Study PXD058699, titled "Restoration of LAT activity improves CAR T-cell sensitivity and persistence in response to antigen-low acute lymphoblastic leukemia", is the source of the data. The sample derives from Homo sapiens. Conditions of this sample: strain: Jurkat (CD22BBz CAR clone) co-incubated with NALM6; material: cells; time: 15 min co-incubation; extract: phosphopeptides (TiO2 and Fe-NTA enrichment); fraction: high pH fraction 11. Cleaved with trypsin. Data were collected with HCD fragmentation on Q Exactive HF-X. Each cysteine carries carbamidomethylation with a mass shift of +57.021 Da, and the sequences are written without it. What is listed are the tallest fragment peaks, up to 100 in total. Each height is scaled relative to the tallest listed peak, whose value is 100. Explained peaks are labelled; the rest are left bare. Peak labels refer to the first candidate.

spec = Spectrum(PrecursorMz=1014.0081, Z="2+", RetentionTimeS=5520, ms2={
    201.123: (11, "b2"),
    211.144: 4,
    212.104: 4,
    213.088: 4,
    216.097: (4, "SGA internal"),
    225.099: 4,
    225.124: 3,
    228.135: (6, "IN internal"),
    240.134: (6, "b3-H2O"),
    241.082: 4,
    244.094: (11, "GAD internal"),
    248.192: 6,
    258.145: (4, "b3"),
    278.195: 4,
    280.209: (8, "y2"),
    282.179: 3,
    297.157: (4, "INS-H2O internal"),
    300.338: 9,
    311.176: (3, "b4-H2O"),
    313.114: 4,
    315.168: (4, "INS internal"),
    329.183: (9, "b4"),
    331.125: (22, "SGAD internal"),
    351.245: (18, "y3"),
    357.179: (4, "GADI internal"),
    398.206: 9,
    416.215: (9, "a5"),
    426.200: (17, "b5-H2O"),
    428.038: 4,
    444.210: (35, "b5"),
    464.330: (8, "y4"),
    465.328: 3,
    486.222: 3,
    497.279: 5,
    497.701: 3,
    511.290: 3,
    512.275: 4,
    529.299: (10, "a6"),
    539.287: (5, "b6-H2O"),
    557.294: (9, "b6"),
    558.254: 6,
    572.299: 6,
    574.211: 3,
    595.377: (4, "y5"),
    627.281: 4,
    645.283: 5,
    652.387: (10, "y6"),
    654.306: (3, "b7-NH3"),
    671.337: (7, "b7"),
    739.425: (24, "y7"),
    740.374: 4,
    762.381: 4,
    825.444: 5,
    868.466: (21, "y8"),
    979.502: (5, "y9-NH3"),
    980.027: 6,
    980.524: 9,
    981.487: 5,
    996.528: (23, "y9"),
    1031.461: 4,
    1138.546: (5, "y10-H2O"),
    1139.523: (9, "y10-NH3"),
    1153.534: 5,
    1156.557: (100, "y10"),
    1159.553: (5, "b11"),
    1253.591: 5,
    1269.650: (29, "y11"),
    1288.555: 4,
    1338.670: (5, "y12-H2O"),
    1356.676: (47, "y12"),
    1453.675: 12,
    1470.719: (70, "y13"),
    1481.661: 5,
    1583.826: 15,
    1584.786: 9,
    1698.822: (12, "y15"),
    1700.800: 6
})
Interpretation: ISGADINSICQESGMLAVR[+6.0201] 99%
Modifications: a heavy SILAC label on R19
Formula: C76[13C]6H141N25O30S2
Calculated mass: 2025.9919 Da
Error: +4.8 ppm
Explained intensity: 74%
Bonds covered: 16 of 18
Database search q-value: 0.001
Protein match: 26S proteasome regulatory subunit 6B (PSMC4, P43686)
Position in protein: 370-388
Species: Homo sapiens
Precursor neutral mass: 2026.002 Da
Order not shown by the fragments: I1-S2, V18-R19